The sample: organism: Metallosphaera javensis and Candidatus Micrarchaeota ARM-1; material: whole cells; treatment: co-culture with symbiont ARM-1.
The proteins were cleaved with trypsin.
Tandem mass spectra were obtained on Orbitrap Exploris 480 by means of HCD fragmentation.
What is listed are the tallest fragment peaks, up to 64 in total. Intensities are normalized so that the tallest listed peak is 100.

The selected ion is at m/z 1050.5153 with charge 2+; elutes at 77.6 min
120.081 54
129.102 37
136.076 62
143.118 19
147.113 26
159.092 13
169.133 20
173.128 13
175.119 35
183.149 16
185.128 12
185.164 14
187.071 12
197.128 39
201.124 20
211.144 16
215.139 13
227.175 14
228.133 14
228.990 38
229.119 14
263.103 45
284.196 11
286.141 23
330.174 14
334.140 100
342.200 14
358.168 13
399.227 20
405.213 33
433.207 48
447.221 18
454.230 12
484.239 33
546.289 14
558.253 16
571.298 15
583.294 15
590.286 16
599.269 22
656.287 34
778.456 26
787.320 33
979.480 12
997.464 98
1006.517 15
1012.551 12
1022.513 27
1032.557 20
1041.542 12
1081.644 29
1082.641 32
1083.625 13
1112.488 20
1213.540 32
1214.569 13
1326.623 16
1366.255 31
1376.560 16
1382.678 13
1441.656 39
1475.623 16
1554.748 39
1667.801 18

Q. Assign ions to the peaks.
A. 147.11 = y1 +K, 484.24 = y4 +SSY, 599.27 = y5 +N(+0.98), 656.29 = y6 +G, 787.32 = y7 +M, 997.46 = y9 +PI, 1112.49 = y10 +D, 1213.54 = y11 +T, 1326.62 = y12 +L, 1441.66 = y13 +D, 1554.75 = y14 +L, 263.10 = b2 +FD, 334.14 = b3 +A, 447.22 = b4 +I, 546.29 = b5 +V, 129.10 = y1-H2O, 183.15 = PI-CO internal, 185.13 = AI internal, 187.07 = DA internal, 197.13 = LT-H2O internal, 201.12 = LD-CO internal, 211.14 = PI internal, 215.14 = LT internal, 229.12 = LD internal, 284.20 = AIV internal, 342.20 = LDL internal, 120.08 = imm. F, 136.08 = imm. Y

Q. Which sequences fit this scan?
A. FDAIVLDLTDPIMGN(+0.98)SSYK (99%)

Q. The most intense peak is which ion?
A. At m/z 334.140 the ion is b3, which denotes the first 3 residues (FDA), charge 1+.